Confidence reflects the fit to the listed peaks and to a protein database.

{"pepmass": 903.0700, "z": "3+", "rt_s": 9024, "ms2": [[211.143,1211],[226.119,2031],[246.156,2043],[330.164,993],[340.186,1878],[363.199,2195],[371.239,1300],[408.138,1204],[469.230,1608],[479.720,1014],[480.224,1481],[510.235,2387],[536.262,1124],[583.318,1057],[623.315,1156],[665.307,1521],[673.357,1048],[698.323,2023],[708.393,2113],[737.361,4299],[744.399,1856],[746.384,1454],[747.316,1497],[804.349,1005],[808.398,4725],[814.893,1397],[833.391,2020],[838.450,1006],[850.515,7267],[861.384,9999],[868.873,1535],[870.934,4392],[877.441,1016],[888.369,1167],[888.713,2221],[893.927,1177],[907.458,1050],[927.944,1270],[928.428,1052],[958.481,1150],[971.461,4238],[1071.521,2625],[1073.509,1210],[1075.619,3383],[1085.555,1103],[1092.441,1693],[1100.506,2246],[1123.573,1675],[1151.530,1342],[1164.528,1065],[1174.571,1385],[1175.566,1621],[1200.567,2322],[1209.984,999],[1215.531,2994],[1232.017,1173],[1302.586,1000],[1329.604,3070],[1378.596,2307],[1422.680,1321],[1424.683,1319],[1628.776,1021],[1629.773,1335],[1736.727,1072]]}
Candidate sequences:
  RPDGTGNYPLEEYDEYANLM[Oxidation]STR: high
PTMs: oxidation on M20
Chemical formula: C115H171N31O43S
Calculated monoisotopic mass: 2706.1868 Da
Precursor mass error: +0.5 ppm
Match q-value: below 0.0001
Order not fixed by the main ion series: R1-N7, S21-R23
Fragment ions: 861.384 is b8; 808.398 is y7; 737.361 is y6; 971.461 is y8; 1329.604 is b12; 1215.531 is y10; 1071.521 is b10; 510.235 is y4; 1200.567 is b11; 1378.596 is y11; 1100.506 is y9; 363.199 is y3; 698.323 is b7; 833.391 is a8; 340.186 is int(PLE); 744.399 is y7-CH4SO; 469.230 is int(PLEE); 868.873 is b15++; 665.307 is b12++; 747.316 is int(PLEEYD); 1151.530 is y10-CH4SO; 211.143 is int(PL); 408.138 is int(EYD); 623.315 is y5; 536.262 is b10++; 1736.727 is b15; 907.458 is y8-CH4SO; 479.720 is b9++; 804.349 is b14++

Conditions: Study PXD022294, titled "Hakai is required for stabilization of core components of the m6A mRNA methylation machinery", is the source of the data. The specimen is from Drosophila melanogaster. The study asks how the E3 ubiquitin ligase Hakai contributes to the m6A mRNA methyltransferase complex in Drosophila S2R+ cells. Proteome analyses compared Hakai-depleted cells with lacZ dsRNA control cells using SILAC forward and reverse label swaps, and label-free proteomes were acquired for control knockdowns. Proteolytic enzyme: trypsin. The fragmentation method was HCD, and the measurements were made on Q Exactive Plus.